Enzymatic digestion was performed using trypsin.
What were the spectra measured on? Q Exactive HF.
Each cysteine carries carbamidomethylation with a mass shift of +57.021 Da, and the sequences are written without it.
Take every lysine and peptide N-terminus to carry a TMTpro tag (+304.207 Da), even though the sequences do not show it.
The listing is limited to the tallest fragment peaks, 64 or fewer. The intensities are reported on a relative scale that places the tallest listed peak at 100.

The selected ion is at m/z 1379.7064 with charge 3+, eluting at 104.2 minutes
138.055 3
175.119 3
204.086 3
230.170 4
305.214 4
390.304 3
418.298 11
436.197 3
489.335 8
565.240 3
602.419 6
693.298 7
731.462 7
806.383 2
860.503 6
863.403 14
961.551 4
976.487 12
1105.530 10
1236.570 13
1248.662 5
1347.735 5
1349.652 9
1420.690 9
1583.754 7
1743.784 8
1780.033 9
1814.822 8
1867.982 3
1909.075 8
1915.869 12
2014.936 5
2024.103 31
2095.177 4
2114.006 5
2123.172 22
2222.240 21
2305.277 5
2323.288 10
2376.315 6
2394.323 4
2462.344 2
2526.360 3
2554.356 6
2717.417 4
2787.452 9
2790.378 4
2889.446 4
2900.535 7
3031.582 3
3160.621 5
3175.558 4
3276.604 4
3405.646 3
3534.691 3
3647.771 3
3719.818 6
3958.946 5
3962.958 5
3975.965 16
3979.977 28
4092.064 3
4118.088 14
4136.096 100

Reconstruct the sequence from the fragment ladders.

Precursor record: m/z 1379.7064 | charge 3+ | neutral mass 4136.097 Da.

y series | from C-terminus | start H2O + H+ (19.018):
y1 175.119: +156.101 = R
y3 436.197: +261.078 = perhaps C(+57.02) + T, or M(+15.99) + N (order unknown)
y4 565.240: +129.043 = E
y5 693.298: +128.058 = Q
y6 806.383: +113.085 = L/I
y7 863.403: +57.020 = G
y8 976.487: +113.084 = L/I
y9 1105.530: +129.043 = E
y10 1236.570: +131.040 = M
y11 1349.652: +113.082 = L/I
y12 1420.690: +71.038 = A
y13 1583.754: +163.064 = Y
y14 1743.784: +160.030 = C(+57.02)
y15 1814.822: +71.038 = A
y16 1915.869: +101.047 = T
y17 2014.936: +99.067 = V
y18 2114.006: +99.070 = V
y? 2790.378: +676.372 = residues not identified by this step
y? 2889.446: +99.068 = V
y? 3719.818: +830.372 = residues not identified by this step
The gap from the last y ion to the whole peptide (MH+) is 417.29, which corresponds to L/I with the terminal +304.21

In the b series, reading runs from the N-terminus and begins at a proton (1.007):
b1 418.298: +417.291 = L/I with the terminal +304.21
b2 489.335: +71.037 = A
b3 602.419: +113.084 = L/I
b4 731.462: +129.043 = E
b5 860.503: +129.041 = E
b6 961.551: +101.048 = T
b? 1248.662: +287.111 = perhaps T + W (order unknown)
b? 1347.735: +99.073 = V
b? 1780.033: +432.298 = K(+304.21)
b? 1909.075: +129.042 = E
b? 2024.103: +115.028 = D
b? 2123.172: +99.069 = V
b? 2222.240: +99.068 = V
b? 2323.288: +101.048 = T
b? 2394.323: +71.035 = A
b? 2554.356: +160.033 = C(+57.02)
b? 2717.417: +163.061 = Y

The steps fix LALEET[gap 287.111]VKEDVVTACYALMELGLQE[gap 261.078]R, where a mass stands for residues that they leave open. L is written for L/I.

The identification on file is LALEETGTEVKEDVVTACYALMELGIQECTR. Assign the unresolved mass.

GTE weighs 287.112, for the gap of 287.111.
C[Carbamidomethyl]T weighs 261.078, for the gap of 261.078.
The whole peptide comes to 4136.098 Da, against 4136.097 measured.

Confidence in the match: 99%
Fragment matches: 175.119: y1+ | 305.214: whole tag | 390.304: a1+ | 418.298: b1+ | 436.197: y3+ | 489.335: b2+ | 565.240: y4+ | 602.419: b3+ | 693.298: y5+ | 731.462: b4+ | 806.383: y6+ | 860.503: b5+ | 863.403: y7+ | 961.551: b6+ | 976.487: y8+ | 1105.530: y9+ | 1236.570: y10+ | 1248.662: b9+ | 1347.735: b10+ | 1349.652: y11+ | 1420.690: y12+ | 1583.754: y13+ | 1743.784: y14+ | 1780.033: b11+ | 1814.822: y15+ | 1909.075: b12+ | 1915.869: y16+ | 2014.936: y17+ | 2024.103: b13+ | 2095.177: a14+ | 2114.006: y18+ | 2123.172: b14+ | 2222.240: b15+ | 2305.277: b16-H2O+ | 2323.288: b16+ | 2376.315: b17-H2O+ | 2394.323: b17+ | 2526.360: a18+ | 2554.356: b18+ | 2717.417: b19+ | 2790.378: y21+ | 2889.446: y22+ | 3719.818: y30+ | 3962.958: b30+